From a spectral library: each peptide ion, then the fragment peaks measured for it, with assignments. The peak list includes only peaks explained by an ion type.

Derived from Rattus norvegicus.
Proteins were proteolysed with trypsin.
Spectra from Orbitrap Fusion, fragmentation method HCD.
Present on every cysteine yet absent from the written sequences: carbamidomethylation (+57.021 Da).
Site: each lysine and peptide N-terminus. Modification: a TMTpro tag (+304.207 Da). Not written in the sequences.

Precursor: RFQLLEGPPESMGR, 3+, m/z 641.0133
120.0809  330 [imm(F)]
155.0815  148 [GP internal]
158.0923  355 [y1-NH3]
175.1189  869 [y1]
195.1127  90 [PP internal]
215.1136  232 [y2-NH3]
227.1025  153 [PE internal]
231.1615  146 [b1++]
232.1405  170 [y2]
305.2142  369 [cleaved tag]
324.1555  111 [PPE internal]
368.7247  146 [b3++]
387.1839  156 [y7++]
425.2664  93 [b4++]
450.2126  784 [y4]
546.3307  197 [b6++]
574.8406  303 [b7++]
579.2560  132 [y5]
591.3576  210 [b2-NH3]
608.3837  140 [b2]
623.3680  104 [b8++]
676.3082  486 [y6]
719.4161  410 [b3-NH3]
773.3614  326 [y7]
830.3823  999 [y8]
832.4991  204 [b4-NH3]
959.4241  387 [y9]
1072.5076  177 [y10]
1185.5918  170 [y11]
1460.7156  133 [y13]
ID confidence: confident, 99%

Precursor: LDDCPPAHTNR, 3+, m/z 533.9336
158.0923  45 [y1-NH3]
175.1190  257 [y1]
195.1128  41 [PP internal]
209.1033  100 [AH internal]
231.0611  84 [DD internal]
239.1137  102 [HT internal]
255.1323  64 [y4-H2O++]
264.1376  133 [y4++]
266.1498  39 [PPA internal]
272.1351  61 [y2-NH3]
289.1613  59 [y2]
305.2142  186 [cleaved tag]
306.1558  72 [PAH internal]
339.1774  46 [y6-H2O++]
348.1825  161 [y6++]
353.1559  41 [HTN internal]
373.1826  41 [y3-NH3]
390.2092  178 [y3]
390.3030  109 [a1]
396.7090  175 [y7++]
403.2082  44 [PPAH internal]
407.2036  44 [PAHT internal]
418.2981  459 [b1]
509.2575  46 [y4-H2O]
510.2419  53 [y4-NH3]
521.2469  42 [PAHTN internal]
527.2683  302 [y4]
598.3052  277 [y5]
648.3519  763 [b3]
677.3481  83 [y6-H2O]
678.3301  98 [y6-NH3]
695.3581  999 [y6]
774.4028  61 [y7-H2O]
775.3823  55 [y7-NH3]
780.3881  228 [a4]
792.4108  316 [y7]
808.3830  298 [b4]
952.4412  63 [y8]
ID confidence: confident, 99%

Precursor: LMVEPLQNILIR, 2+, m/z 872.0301
158.0924  44 [y1-NH3]
175.1189  285 [y1]
183.1491  75 [PL-CO internal]
211.1440  68 [PL internal]
228.1342  31 [NI internal]
242.1496  31 [LQ internal]
243.1086  80 [QN internal]
271.1763  48 [y2-NH3]
288.2028  36 [y2]
305.2141  268 [cleaved tag]
339.2023  243 [PLQ internal]
341.2177  48 [NIL internal]
356.1923  60 [LQN internal]
390.3031  338 [a1]
401.2867  77 [y3]
418.2980  670 [b1]
453.2452  191 [PLQN internal]
514.3710  80 [y4]
521.3436  47 [a2]
549.3387  442 [b2]
566.3293  178 [PLQNI internal]
611.3867  92 [y5-NH3]
620.4124  56 [a3]
628.4140  72 [y5]
648.4071  265 [b3]
679.4130  90 [PLQNIL internal]
749.4555  42 [a4]
756.4721  50 [y6]
777.4495  606 [b4]
949.5822  73 [y8-NH3]
966.6087  999 [y8]
987.5865  106 [b6]
1077.6405  36 [y9-H2O]
1095.6515  141 [y9]
1194.7189  143 [y10]
1229.6892  37 [b8]
1325.7595  276 [y11]
ID confidence: confident, 99%

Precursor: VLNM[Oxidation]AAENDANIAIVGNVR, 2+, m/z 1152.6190
158.0923  66 [y1-NH3]
175.1189  538 [y1]
305.2141  298 [cleaved tag]
376.2876  480 [a1]
404.2825  999 [b1]
445.2514  113 [y4]
517.3660  202 [b2]
544.3200  196 [y5]
631.4094  411 [b3]
657.4043  117 [y6]
714.4459  115 [b4-CH4SO]
728.4407  126 [y7]
785.4827  79 [b5-CH4SO]
856.5185  92 [b6-CH4SO]
985.5654  84 [b7-CH4SO]
1026.6047  630 [y10]
1238.6483  84 [y12-NH3]
1255.6685  104 [y12]
1455.7517  147 [y14]
1526.7853  100 [y15]
1609.8239  137 [y16-CH4SO]
1836.9500  117 [y18-CH4SO]
ID confidence: confident, 99%

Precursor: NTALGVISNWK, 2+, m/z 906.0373
159.0916  90 [imm(W)]
270.1815  35 [LGV internal]
305.2142  351 [cleaved tag]
391.2622  147 [a1]
419.2570  626 [b1]
451.3196  818 [y1]
476.2791  109 [y5++]
492.3101  190 [a2]
502.2942  113 [b2-H2O]
520.3049  602 [b2]
563.3472  265 [a3]
573.3312  163 [b3-H2O]
574.3171  32 [b3-NH3]
591.3420  894 [b3]
637.3990  465 [y2]
676.4315  155 [a4]
704.4260  663 [b4]
734.4175  42 [y3-NH3]
751.4419  233 [y3]
761.4474  999 [b5]
821.4526  34 [y4-NH3]
832.5208  256 [a6]
838.4741  444 [y4]
843.4926  47 [b6-NH3]
860.5157  757 [b6]
934.5355  39 [y5-NH3]
945.6083  33 [a7]
951.5585  244 [y5]
973.5999  324 [b7]
1042.6244  46 [b8-H2O]
1050.6294  47 [y6]
1060.6335  88 [b8]
1090.6270  46 [y7-NH3]
1107.6481  156 [y7]
1174.6737  83 [b9]
1220.7375  46 [y8]
1360.7604  37 [b10]
ID confidence: confident, 99%